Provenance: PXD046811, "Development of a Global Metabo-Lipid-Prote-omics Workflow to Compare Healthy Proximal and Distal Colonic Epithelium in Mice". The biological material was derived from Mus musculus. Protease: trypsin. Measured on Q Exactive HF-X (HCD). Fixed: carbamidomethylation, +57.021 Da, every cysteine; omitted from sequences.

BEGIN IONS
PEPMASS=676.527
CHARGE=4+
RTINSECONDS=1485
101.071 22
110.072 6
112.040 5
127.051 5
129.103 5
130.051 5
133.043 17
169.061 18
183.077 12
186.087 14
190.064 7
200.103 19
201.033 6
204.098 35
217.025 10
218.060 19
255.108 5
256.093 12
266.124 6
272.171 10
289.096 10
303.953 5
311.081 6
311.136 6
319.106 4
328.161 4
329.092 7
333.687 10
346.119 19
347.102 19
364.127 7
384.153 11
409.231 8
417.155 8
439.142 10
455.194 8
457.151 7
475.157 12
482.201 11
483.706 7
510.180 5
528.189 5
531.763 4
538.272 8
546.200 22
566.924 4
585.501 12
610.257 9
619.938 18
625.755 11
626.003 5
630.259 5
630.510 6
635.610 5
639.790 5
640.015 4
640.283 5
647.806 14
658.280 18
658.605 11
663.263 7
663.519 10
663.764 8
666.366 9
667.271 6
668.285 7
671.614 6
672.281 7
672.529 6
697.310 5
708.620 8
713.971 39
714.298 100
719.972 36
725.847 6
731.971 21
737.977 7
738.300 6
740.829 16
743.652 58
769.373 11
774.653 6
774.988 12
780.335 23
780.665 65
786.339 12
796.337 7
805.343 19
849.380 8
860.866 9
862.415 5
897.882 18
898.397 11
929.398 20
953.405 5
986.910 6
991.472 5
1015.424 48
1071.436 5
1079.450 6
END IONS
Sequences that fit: {"(+42.01)-SGCQAQGDCCSRPCGAQDKEHPR": "99%"}
Modified residues: acetylation on the N-terminus
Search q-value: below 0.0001
Taxon: Mus musculus
Stretches of unproven order: G2-C3, P13-D18, P22-R23
Assigned peaks: 101.071 is Q immonium, 110.072 is H immonium, 130.051 is b1, 133.043 is C(cam) immonium, 169.061 is b2-18, 272.171 is y2, 289.096 is int(CGA), 319.106 is a3, 328.161 is int(QAQ), 329.092 is b3-18, 333.687 is y5^2, 346.119 is int(GCQ), 347.102 is b3, 409.231 is y3, 417.155 is int(GCQA), 457.151 is b4-18, 475.157 is b4, 528.189 is b5-18, 538.272 is y4, 546.200 is b5, 619.938 is y15^3, 647.806 is y11^2, 658.280 is y16^3, 666.366 is y5, 672.281 is precursor-17^4, 672.529 is precursor-17^4 isotope, 719.972 is y18^3, 725.847 is y12^2, 743.652 is y19^3, 769.373 is y13^2, 786.339 is y20^3, 849.380 is y14^2, 929.398 is y15^2, 986.910 is y16^2, 1015.424 is y17^2, 1079.450 is y18^2